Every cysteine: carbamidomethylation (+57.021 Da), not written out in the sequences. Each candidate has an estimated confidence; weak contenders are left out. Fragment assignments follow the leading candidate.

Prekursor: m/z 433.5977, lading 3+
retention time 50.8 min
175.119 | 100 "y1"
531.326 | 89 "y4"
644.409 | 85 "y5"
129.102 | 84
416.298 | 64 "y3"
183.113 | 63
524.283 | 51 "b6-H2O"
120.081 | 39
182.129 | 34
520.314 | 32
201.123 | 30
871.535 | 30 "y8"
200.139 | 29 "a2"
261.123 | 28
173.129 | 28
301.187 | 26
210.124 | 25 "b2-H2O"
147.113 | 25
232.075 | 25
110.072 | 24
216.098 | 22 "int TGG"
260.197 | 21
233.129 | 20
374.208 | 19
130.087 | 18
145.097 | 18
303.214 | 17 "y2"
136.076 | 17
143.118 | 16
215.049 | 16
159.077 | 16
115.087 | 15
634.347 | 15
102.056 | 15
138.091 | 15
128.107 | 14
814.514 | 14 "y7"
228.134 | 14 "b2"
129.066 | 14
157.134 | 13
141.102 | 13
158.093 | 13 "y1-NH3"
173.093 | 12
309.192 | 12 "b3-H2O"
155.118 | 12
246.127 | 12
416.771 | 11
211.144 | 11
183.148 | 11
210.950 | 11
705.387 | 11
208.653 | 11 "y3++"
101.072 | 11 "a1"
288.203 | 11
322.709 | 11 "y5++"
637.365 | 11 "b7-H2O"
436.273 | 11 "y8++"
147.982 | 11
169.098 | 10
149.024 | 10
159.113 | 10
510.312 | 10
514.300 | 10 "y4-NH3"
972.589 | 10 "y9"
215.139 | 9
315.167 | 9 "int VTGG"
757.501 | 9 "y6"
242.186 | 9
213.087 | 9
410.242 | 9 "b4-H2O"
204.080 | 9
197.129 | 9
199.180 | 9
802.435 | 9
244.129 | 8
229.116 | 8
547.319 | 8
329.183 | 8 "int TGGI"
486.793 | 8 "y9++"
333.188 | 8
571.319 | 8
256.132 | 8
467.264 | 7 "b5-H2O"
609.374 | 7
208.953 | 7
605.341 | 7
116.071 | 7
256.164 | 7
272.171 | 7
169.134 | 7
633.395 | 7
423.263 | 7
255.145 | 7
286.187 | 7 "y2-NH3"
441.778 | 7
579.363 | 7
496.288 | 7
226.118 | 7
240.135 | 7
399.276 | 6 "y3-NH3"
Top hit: QVVTGGIIDLKR [99%]
Modifications: none | Calculated monoisotopic mass: 1297.7718 Da | Precursor mass error: -0.4 ppm | Organism: Homo sapiens | Precursor neutral mass: 1297.771 Da

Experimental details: The sample is from Homo sapiens. Recorded for this sample: strain: primary human umbilical vein endothelial cells (HUVEC); material: cells; extract: nuclear protein fraction; treatment: untreated control; method: Q Exactive, data-dependent label-free. The digest was prepared with trypsin. Acquired with HCD fragmentation.